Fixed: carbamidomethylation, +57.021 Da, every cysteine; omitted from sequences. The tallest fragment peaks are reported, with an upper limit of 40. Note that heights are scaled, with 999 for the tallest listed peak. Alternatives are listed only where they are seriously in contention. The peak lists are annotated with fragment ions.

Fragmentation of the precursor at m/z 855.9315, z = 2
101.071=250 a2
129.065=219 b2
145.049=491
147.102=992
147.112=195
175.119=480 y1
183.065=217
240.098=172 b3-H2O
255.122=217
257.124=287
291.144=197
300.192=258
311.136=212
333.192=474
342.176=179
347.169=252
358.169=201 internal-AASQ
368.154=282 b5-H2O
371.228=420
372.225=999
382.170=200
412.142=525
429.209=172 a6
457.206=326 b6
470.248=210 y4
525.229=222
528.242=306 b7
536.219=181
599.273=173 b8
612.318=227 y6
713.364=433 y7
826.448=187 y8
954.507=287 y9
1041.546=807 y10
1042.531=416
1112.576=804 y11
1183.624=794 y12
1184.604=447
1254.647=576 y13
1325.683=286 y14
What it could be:
  GAEGAAAAASQLTAASHAR | confident
PTMs: none; Elemental formula: C69H115N25O26; Calculated monoisotopic mass: 1709.8445 Da; Mass error: +2.3 ppm; Matched intensity: 49%; Bond coverage: 12 of 18; Protein match: Uncharacterized protein (CHLRE_16g654800v5, A0A2K3CT47); Species: Chlamydomonas reinhardtii; Precursor neutral mass: 1709.848 Da; Order not fixed by the main ion series: G1-A2, E3-A5, S16-A18

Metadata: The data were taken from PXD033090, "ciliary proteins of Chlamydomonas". The sample was prepared from Chlamydomonas reinhardtii. Recorded for this sample: strain: 21gr (CC-1690, mt+); genotype: wild type; material: cilia. Protease: trypsin. Mass spectrometer Q Exactive HF, fragmentation HCD.